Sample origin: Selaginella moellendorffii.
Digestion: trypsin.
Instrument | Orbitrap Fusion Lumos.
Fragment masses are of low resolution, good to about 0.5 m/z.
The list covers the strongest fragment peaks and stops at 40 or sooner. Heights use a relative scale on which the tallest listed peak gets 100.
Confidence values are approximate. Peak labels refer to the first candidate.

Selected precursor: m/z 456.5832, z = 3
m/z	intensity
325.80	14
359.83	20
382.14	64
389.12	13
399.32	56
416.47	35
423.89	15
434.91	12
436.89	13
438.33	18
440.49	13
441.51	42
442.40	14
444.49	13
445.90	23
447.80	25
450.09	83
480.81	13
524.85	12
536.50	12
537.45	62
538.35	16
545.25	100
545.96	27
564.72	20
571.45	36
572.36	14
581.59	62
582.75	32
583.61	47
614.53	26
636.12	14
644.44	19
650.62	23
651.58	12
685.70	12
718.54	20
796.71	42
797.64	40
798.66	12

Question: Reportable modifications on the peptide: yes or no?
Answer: No, nothing to report.

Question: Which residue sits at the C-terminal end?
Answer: The residue is lysine (K).

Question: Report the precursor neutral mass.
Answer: Result 1366.728 Da; calc: (m/z − 1.00728) × 3.

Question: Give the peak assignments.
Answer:
- 537.45: y4
- 650.62: y5 +L
- 325.80: y5++
- 399.32: y6++ +F
- 718.54: b6
- 359.83: b6++
- 416.47: b7++ +L
- 538.35: y4 M+1
- 651.58: y5 M+1

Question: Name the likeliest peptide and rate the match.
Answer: RATLEFLENFK, probability 98%

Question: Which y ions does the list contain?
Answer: y4, y5 and y6.

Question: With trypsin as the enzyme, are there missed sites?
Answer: Missed cleavage count: 1; located after R1.

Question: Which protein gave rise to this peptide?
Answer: T-complex protein 1, zeta subunit (SELMODRAFT_161138, D8T584), residues 127 to 137 (not unique: other genes encoding it, 1).